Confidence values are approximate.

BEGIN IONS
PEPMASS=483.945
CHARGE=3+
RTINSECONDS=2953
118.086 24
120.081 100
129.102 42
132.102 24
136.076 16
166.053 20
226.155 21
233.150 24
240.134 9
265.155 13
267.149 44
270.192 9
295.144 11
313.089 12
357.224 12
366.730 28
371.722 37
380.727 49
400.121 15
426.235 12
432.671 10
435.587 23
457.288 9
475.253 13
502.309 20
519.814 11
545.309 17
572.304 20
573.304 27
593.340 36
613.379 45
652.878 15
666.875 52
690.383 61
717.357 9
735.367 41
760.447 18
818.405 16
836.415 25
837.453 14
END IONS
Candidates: {"RLSQKFPKAEFV": "99%"}
PTMs: none
Calculated monoisotopic mass: 1448.8140 Da
Share of listed intensity explained: 50%
Bonds covered: 6 of 11
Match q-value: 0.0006
Protein: Albumin (ALB, P02769)
Position in protein: 241-252
Fragment assignments:
118.086 → y1
120.081 → F immonium
226.155 → int. PK
265.155 → y2
270.192 → b2
357.224 → b3
371.722 → b6-H2O++
380.727 → b6++
426.235 → int. PKAE
519.814 → b9-H2O++
573.304 → int. PKAEF
613.379 → b5
666.875 → b11++
690.383 → y6
760.447 → b6
837.453 → y7

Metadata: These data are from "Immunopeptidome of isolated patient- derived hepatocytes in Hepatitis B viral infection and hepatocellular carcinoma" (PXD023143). Sample: Homo sapiens. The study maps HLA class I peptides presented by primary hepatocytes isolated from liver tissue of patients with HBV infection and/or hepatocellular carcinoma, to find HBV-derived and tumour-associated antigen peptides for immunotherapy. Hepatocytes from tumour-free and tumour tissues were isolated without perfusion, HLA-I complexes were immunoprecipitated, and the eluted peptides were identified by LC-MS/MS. The sample: extract: HLA-I bound peptides (immunoprecipitation). The workflow contained no protease digestion step. How were the spectra acquired? On Orbitrap Fusion Lumos, using HCD.